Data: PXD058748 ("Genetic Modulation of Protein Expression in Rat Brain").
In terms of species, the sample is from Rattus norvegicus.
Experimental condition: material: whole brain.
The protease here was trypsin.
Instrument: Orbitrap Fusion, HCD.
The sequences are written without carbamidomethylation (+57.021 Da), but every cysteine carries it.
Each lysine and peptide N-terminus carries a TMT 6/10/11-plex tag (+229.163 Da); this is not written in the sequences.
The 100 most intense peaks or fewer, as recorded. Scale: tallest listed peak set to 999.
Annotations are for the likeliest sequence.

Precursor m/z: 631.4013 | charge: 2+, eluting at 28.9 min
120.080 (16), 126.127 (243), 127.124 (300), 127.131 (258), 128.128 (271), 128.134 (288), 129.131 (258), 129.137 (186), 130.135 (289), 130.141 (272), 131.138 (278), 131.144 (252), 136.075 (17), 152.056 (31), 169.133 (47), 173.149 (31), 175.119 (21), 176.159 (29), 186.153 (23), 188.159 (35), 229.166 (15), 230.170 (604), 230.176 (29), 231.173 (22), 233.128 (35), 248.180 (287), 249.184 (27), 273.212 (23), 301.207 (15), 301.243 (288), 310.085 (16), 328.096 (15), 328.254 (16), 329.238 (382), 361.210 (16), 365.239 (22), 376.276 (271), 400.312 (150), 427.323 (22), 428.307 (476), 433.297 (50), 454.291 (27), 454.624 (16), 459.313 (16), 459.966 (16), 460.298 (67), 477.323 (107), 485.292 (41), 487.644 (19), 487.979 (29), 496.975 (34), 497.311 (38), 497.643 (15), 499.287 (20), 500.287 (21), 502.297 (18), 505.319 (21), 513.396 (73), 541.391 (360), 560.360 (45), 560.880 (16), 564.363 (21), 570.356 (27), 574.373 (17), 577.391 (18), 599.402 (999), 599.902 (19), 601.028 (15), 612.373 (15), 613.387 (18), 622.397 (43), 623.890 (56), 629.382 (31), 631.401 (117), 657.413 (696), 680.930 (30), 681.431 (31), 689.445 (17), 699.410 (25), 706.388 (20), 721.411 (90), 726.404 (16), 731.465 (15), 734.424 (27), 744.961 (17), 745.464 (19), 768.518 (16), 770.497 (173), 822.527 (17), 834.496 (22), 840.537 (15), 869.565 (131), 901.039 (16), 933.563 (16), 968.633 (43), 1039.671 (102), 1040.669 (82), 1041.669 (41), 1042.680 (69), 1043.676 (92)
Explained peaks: 376.28 [y1 +K], 477.32 [y2 +T], 721.41 [y4 +PM[Oxidation]], 361.21 [y4(2+)], 834.50 [y5 +L], 933.56 [y6 +V], 329.24 [b1 +V], 428.31 [b2 +V], 541.39 [b3 +L], 459.31 [y2-H2O], 460.30 [y2-NH3], 560.36 [y3-CH4SO], 657.41 [y4-CH4SO], 770.50 [y5-CH4SO], 869.57 [y6-CH4SO], 822.53 [b6-CH4SO], 301.24 [a1], 400.31 [a2], 513.40 [a3], 599.40 [precursor-CH4SO(2+)], 622.40 [precursor-H2O(2+)], 631.40 [precursor(2+)], 230.17 [tag ion], 126.13 [tag reporter], 127.12 [tag reporter], 127.13 [tag reporter], 128.13 [tag reporter], 128.13 [tag reporter], 129.13 [tag reporter], 129.14 [tag reporter], 130.14 [tag reporter], 130.14 [tag reporter], 131.14 [tag reporter], 131.14 [tag reporter], 231.17 [tag ion isotope], 599.90 [precursor-CH4SO(2+) isotope]
What it could be:
* VVLPM[Oxidation]TK (99%)
PTMs: oxidation on M5
Cleavages seen: 5 of 6
From protein: Ran-binding protein 6 (Ranbp6, D4A634)
Position in protein: 362-368
Residues the ladder does not order: P4-M5